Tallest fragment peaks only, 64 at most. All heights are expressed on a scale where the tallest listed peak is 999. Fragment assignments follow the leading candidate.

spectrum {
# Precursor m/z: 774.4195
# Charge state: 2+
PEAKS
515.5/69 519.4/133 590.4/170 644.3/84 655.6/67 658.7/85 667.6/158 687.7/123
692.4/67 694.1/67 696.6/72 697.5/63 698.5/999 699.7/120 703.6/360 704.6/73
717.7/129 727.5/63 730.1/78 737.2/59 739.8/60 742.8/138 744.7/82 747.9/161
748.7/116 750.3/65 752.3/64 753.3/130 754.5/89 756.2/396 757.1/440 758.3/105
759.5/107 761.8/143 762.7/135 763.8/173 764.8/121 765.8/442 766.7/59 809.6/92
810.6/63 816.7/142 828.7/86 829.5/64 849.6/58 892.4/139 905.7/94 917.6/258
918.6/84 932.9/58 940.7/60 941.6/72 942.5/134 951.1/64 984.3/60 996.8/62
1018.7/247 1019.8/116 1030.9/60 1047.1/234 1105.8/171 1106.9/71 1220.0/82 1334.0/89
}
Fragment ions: 519.4 [y5]; 590.4 [y6 +A]; 703.6 [y7 +I]; 816.7 [y8 +I]; 917.6 [y9 +T]; 1018.7 [y10 +T]; 1105.8 [y11 +S]; 1220.0 [y12 +N]; 1334.0 [y13 +N]; 667.6 [y13(2+)]; 828.7 [b8-NH3]; 940.7 [b9-H2O]; 941.6 [b9-NH3]; 765.8 [parent-H2O(2+)]; 918.6 [y9 iso1]; 1019.8 [y10 iso1]; 1106.9 [y11 iso1]
Peptide call: ITNNSTTIIADVASK
Assignment confidence: near certain
Modified residues: none; Molecular formula: C65H114N18O25; Error: +2.7 ppm; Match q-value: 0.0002; Protein match: RuBisCO large subunit-binding protein subunit alpha, chloroplastic (SELMODRAFT_104038, D8RRA0); Taxon: Selaginella moellendorffii; Neutral mass: 1546.824 Da; Residues the ladder does not order: I1-T2, D11-K15

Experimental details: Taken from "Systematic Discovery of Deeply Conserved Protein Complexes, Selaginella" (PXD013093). The sample was prepared from Selaginella moellendorffii. The sample: run type: fraction series; material: green tissue; extract: native protein extract, size exclusion chromatography; fraction: SEC fraction 05. Protein cleavage by trypsin. Instrument | Orbitrap Fusion Lumos. Fragment masses are of low resolution, good to about 0.5 m/z.